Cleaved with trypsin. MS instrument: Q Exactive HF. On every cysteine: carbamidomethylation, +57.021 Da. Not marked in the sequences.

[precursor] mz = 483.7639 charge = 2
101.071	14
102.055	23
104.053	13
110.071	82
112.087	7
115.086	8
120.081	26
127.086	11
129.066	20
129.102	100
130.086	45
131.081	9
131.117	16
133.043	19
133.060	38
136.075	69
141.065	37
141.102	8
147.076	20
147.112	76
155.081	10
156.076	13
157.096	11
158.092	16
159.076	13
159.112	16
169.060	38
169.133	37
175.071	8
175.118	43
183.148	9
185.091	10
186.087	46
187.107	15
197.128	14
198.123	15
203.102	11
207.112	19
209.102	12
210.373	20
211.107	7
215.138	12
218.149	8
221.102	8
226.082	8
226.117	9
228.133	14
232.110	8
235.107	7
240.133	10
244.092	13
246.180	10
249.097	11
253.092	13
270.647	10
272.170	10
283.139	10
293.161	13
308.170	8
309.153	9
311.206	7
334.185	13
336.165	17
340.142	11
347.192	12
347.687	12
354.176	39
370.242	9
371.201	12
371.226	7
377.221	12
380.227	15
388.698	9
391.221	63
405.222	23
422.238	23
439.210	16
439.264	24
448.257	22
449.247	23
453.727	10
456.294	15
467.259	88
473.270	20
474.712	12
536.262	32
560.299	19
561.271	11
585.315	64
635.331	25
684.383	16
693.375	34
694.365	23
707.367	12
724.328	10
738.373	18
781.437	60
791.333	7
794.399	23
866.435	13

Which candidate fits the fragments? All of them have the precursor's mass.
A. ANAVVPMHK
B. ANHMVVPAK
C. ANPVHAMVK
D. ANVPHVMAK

C, peptide ANPVHAMVK.

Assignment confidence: 99%
Interpreted peaks: 147.112 y1 | 246.180 y2 | 377.221 y3 | 448.257 y4 | 585.315 y5 | 293.161 y5++ | 684.383 y6 | 781.437 y7 | 391.221 y7++ | 186.087 b2 | 283.139 b3 | 129.102 y1-H2O | 130.086 y1-NH3 | 334.185 y6-NH3++ | 169.060 b2-NH3 | 158.092 a2 | 308.170 internal VHA | 340.142 internal HAM | 405.222 internal PVHA | 439.210 internal VHAM | 536.262 internal PVHAM | 635.331 internal PVHAMV | 104.053 immonium M | 110.071 immonium H